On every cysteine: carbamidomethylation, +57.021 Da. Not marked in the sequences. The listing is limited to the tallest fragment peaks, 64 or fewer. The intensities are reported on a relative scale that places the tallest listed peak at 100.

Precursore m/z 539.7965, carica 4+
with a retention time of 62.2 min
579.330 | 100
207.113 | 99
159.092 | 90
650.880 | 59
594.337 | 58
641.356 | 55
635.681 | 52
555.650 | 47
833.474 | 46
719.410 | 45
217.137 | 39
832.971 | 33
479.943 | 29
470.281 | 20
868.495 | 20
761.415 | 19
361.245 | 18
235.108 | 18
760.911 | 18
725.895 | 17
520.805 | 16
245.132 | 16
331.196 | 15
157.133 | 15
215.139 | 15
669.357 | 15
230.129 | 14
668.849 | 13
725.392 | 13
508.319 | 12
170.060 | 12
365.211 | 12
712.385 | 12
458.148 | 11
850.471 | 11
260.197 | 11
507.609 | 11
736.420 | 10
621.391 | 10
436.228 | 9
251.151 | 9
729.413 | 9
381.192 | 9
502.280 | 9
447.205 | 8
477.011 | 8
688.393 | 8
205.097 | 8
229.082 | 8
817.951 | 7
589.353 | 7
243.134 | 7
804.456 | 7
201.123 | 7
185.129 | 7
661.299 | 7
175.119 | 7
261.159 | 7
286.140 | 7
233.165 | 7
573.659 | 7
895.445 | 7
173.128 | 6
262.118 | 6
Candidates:
- AYWAGGLHLFTPLPFRPGR (very strong)
Mods: none
Mass error: +4.1 ppm
Species: Psylliodes chrysocephalus
Observed mass: 2155.157 Da
Residues whose order the peaks leave open: A1-Y2, G6-L7, P12-L13, P14-G18
Peak annotations: 159.092 -> immonium W, 175.119 -> y(1), 207.113 -> a(2), 233.165 -> internal LF-CO, 235.108 -> b(2), 251.151 -> internal LH, 261.159 -> internal LF, 365.211 -> y(6) 2+, 470.281 -> y(8) 2+, 479.943 -> y(12) 3+, 520.805 -> y(9) 2+, 555.650 -> y(15) 3+, 579.330 -> y(16) 3+, 594.337 -> y(10) 2+, 641.356 -> y(17) 3+, 650.880 -> y(11) 2+, 712.385 -> y(6)-NH3, 719.410 -> y(12) 2+, 729.413 -> y(6), 804.456 -> y(14) 2+, 832.971 -> y(15) 2+, 833.474 -> y(15) 2+ isotope, 868.495 -> y(16) 2+

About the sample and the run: The specimen is from Psylliodes chrysocephalus. Conditions of this sample: material: whole body, adult females (pool of 4). The protein sample was treated with trypsin for digestion. Acquired on Q Exactive with HCD.